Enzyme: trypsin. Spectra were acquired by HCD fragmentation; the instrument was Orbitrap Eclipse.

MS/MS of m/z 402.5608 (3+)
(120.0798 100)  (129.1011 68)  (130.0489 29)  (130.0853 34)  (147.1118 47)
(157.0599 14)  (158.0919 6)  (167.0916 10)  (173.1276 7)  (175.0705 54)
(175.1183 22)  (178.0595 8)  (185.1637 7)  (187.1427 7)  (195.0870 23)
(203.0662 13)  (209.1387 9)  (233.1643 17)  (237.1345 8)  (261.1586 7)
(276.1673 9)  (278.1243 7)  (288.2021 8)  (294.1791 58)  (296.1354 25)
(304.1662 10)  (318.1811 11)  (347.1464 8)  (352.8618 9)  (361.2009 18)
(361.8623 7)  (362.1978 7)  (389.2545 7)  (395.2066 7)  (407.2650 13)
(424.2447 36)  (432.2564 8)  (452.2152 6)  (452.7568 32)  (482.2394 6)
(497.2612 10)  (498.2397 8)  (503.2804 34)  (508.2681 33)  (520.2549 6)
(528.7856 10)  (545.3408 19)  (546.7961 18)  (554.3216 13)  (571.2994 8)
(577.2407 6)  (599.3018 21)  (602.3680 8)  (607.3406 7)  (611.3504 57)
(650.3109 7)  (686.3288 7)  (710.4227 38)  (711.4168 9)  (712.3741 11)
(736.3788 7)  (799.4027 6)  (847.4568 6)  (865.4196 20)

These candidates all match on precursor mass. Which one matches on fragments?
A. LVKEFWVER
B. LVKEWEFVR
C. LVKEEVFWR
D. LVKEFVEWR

LVKEEVFWR, listed as C.

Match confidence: high, 99%
Assignments: immonium F = 120.08, y3 = 508.27, y1 = 175.12, y6 = 865.42, y8²⁺ = 546.80, y2 = 361.20, y7²⁺ = 497.26, y5 = 736.38, a2 = 185.16, y4 = 607.34, y1-NH3 = 158.09